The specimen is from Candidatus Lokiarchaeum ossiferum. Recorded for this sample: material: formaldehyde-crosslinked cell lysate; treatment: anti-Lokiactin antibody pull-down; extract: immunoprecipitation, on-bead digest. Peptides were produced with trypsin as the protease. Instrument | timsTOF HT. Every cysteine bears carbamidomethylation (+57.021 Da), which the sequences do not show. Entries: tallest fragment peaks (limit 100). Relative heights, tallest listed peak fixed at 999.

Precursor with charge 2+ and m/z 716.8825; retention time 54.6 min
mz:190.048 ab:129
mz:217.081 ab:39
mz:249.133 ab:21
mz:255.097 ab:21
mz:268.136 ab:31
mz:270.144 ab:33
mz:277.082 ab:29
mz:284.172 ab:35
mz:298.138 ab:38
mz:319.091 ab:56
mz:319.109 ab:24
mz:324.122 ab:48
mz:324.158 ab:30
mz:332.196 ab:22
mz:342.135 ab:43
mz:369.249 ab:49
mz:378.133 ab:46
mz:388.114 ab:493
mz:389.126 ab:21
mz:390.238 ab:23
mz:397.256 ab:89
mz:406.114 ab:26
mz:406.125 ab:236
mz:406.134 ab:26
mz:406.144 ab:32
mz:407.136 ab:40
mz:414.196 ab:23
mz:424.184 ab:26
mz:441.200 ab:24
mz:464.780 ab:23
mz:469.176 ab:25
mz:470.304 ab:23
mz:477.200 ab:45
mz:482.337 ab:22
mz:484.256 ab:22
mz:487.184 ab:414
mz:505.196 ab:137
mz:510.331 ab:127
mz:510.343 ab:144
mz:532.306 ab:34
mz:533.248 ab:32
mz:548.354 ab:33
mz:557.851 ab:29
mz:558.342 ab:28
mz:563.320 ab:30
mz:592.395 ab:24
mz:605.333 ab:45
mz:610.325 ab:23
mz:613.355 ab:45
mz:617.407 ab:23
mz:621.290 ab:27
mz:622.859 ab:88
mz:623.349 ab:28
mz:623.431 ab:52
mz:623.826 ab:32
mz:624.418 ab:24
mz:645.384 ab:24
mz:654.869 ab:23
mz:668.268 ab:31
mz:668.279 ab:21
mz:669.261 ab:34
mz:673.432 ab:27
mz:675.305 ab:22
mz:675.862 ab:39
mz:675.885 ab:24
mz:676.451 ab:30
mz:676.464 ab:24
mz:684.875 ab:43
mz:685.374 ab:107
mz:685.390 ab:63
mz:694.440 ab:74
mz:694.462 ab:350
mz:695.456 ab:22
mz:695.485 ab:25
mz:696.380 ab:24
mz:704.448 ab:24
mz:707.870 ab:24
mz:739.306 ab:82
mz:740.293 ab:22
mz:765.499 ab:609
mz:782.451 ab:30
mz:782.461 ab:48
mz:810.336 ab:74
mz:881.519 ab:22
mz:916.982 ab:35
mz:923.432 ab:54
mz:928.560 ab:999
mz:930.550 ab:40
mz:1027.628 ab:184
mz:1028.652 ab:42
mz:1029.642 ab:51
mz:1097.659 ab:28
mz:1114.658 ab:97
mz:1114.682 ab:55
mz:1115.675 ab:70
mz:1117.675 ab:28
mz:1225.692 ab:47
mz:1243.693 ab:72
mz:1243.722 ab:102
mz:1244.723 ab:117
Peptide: [Acetyl]-M[Oxidation]ESVYAALLLHK
Confidence: near certain, 99%
Runners-up: nothing close
Modifications: acetylation on the N-terminus and oxidation on M1 | Precursor mass error: +5.1 ppm | Matched intensity: 63% | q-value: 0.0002 | Protein match: Large ribosomal subunit protein P1 (rpl12, A0ABY6HWP2) | Species: Candidatus Lokiarchaeum | Neutral mass: 1431.750 Da | Stretches of unproven order: H11-K12
Fragment matches:
217.081  internal ES
255.097  b2-CH4SO
284.172  y2
319.091  b2
369.249  internal AALL
378.133  a3
388.114  b3-H2O
397.256  y3
406.125  b3
441.200  b4-CH4SO
464.780  y8^2
477.200  a4
487.184  b4-H2O
505.196  b4
510.343  y4
613.355  y11-H2O^2
623.431  y5
668.268  b5
684.875  parent-CH4SO^2
694.462  y6
707.870  parent-H2O^2
739.306  b6
765.499  y7
810.336  b7
923.432  b8
928.560  y8
1027.628  y9
1114.658  y10
1225.692  y11-H2O
1243.693  y11